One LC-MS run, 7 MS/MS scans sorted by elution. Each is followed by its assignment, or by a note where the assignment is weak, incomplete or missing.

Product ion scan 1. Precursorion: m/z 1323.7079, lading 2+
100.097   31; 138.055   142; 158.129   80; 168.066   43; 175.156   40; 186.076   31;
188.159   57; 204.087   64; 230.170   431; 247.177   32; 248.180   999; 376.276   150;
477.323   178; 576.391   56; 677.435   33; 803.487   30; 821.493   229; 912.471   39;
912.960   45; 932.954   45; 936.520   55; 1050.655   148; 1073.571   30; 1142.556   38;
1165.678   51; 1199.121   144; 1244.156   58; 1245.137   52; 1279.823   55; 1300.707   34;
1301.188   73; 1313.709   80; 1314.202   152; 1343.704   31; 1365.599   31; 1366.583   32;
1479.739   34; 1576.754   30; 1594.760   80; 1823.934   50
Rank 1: (+229.16)-SK(+229.16)GSYSC(+57.02)EVTHEGSTVTK(+229.16) picked at isotope +2 (confidence 0.80)
Ion assignments: 376.28 [y1], 477.32 [y2], 576.39 [y3], 677.44 [y4], 821.49 [y6], 1576.75 [y12], 1823.93 [b12], 912.47 [b12(2+)], 803.49 [y6-H2O], 1313.71 [precursor-H2O(2+)], 1314.20 [precursor-NH3(2+)], 230.17 [cleaved tag]

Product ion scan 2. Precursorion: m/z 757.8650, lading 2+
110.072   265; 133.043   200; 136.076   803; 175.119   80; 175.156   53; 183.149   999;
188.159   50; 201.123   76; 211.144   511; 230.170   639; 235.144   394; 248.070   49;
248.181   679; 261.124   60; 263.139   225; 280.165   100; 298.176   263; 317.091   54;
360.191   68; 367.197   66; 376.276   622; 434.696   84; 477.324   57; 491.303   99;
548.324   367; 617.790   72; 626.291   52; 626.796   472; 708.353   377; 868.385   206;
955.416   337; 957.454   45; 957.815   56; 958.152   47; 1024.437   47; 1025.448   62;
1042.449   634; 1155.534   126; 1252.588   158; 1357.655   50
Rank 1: VYPLSSC(+57.02)C(+57.02)GDK(+229.16) (confidence 0.99)
Error: +3.1 ppm | Cleavages seen: 9 of 10 | Protein's organism: Bos taurus
Ion assignments: 376.28 [y1], 491.30 [y2], 548.32 [y3], 708.35 [y4], 868.39 [y5], 434.70 [y5(2+)], 955.42 [y6], 1042.45 [y7], 1155.53 [y8], 1252.59 [y9], 626.80 [y9(2+)], 263.14 [b2], 360.19 [b3], 617.79 [y9-H2O(2+)], 235.14 [a2], 183.15 [int. PL-CO], 201.12 [int. LS], 211.14 [int. PL], 248.07 [int. SC(+57.02)], 261.12 [int. YP], 280.17 [int. PLS-H2O], 298.18 [int. PLS], 133.04 [imm C(cam)], 136.08 [imm Y], 230.17 [cleaved tag]

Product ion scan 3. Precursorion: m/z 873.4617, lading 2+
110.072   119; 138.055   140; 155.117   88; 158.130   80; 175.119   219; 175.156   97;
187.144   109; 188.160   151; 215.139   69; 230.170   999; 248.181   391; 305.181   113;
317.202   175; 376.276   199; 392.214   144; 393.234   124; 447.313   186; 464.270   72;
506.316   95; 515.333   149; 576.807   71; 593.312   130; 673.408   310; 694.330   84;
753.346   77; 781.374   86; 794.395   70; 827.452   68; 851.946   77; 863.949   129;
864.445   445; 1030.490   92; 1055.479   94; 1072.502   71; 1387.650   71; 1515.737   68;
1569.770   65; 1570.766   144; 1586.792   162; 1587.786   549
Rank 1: (+229.16)-SFEC(+57.02)YRPEAK(+229.16) picked at isotope +1 (confidence 0.99)
Cleavages seen: 7 of 9 | Protein's organism: Bos taurus
Ion assignments: 376.28 [y1], 447.31 [y2], 673.41 [y4], 576.81 [y7(2+)], 317.20 [b1], 464.27 [b2], 593.31 [b3], 753.35 [b4], 1072.50 [b6], 1055.48 [b6-NH3], 863.95 [precursor-H2O(2+)], 864.45 [precursor-NH3(2+)], 230.17 [cleaved tag]

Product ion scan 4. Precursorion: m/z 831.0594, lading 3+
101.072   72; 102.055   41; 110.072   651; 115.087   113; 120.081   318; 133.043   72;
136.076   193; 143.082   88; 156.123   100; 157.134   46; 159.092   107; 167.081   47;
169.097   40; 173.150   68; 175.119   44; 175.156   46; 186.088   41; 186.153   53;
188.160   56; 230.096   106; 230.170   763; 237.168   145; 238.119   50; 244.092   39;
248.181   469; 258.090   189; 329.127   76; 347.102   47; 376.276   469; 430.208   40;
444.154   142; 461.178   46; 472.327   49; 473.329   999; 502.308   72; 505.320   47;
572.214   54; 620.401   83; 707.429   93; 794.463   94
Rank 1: AAANFFSASC(+57.02)VPC(+57.02)ADQSSFPK(+229.16) (confidence 0.90)
Error: +2.1 ppm | Cleavages seen: 6 of 20 | Protein's organism: Bos taurus
Ion assignments: 376.28 [y1], 473.33 [y2], 237.17 [y2(2+)], 620.40 [y3], 707.43 [y4], 794.46 [y5], 143.08 [b2], 115.09 [a2], 329.13 [int. PC(+57.02)A], 347.10 [int. C(+57.02)AD], 444.15 [int. PC(+57.02)AD], 572.21 [int. PC(+57.02)ADQ], 101.07 [imm Q], 120.08 [imm F], 133.04 [imm C(cam)], 230.17 [cleaved tag]

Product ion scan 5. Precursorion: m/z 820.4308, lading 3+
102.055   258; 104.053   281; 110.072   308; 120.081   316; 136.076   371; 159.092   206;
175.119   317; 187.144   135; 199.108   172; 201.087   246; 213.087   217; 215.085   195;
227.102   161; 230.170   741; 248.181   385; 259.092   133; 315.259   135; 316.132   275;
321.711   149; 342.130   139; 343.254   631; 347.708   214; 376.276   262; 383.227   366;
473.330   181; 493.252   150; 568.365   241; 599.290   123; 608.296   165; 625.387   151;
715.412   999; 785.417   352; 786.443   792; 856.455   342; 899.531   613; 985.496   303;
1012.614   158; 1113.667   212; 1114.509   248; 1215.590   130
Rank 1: (+229.16)-LPQGC(+57.02)AEQ(+0.98)TMTLLAPTLAASR (confidence 0.90)
Error: -2.3 ppm | Cleavages seen: 13 of 20
Ion assignments: 175.12 [y1], 715.41 [y7], 786.44 [y8], 899.53 [y9], 1012.61 [y10], 1113.67 [y11], 343.25 [b1], 568.37 [b3], 625.39 [b4], 785.42 [b5], 856.46 [b6], 985.50 [b7], 1215.59 [b9], 315.26 [a1], 199.11 [int. PT], 201.09 [int. AE], 259.09 [int. EQ(+0.98)], 383.23 [int. LAPT], 102.06 [imm E], 104.05 [imm M], 230.17 [cleaved tag]

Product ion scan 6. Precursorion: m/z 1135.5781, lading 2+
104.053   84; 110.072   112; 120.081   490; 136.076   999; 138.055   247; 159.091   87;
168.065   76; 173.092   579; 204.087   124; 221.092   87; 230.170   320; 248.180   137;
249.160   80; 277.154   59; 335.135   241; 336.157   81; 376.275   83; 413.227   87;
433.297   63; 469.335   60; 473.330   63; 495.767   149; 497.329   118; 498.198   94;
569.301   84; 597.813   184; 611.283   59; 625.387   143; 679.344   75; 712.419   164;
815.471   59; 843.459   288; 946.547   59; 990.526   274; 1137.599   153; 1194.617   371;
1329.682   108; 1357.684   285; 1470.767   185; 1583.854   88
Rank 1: (+229.16)-GPIQSMFFGYLLYGNYP(+15.99)G picked at isotope +1 (confidence 0.40)
Ion assignments: 497.33 [b3], 625.39 [b4], 712.42 [b5], 843.46 [b6], 990.53 [b7], 1137.60 [b8], 1194.62 [b9], 1357.68 [b10], 1470.77 [b11], 1583.85 [b12], 469.34 [a3], 815.47 [a6], 1329.68 [a10], 221.09 [int. GY], 249.16 [int. YL-CO], 277.15 [int. YL], 335.14 [int. YGN], 498.20 [int. YGNY], 104.05 [imm M], 120.08 [imm F], 136.08 [imm Y], 230.17 [cleaved tag]

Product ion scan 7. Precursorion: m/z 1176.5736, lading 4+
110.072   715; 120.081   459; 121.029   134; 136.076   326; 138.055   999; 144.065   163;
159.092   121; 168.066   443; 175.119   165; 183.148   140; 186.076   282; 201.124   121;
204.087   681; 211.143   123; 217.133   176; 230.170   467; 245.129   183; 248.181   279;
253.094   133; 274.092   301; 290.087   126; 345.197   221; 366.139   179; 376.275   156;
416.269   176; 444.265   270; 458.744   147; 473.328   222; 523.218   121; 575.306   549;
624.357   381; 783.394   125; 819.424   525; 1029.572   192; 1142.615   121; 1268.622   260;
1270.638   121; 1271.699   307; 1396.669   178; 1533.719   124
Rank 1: (+229.16)-N(+0.98)VMPFPLLEPFNFHDVFQPFYDMIHQAQQAMDAHLQR picked at isotope +1 (confidence 0.90)
Cleavages seen: 12 of 36 | Protein's organism: Bos taurus
Ion assignments: 175.12 [y1], 416.27 [y3], 624.36 [y5], 1268.62 [y11], 1396.67 [y12], 1533.72 [y13], 345.20 [b1], 444.27 [b2], 575.31 [b3], 819.42 [b5], 1029.57 [b7], 1271.70 [b9], 183.15 [int. PL-CO], 211.14 [int. PL], 217.13 [int. PF-CO], 245.13 [int. PF], 253.09 [int. HD], 523.22 [int. PFYD], 110.07 [imm H], 120.08 [imm F], 136.08 [imm Y], 230.17 [cleaved tag]

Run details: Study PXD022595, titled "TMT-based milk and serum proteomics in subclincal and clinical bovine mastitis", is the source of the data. Sample organism: Bos taurus. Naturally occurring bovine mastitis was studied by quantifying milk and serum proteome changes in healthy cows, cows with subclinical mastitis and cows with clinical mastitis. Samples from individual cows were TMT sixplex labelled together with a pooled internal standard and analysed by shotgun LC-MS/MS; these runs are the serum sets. Experimental condition: material: serum. Proteins were subjected to digestion with trypsin. Data acquired on Q Exactive.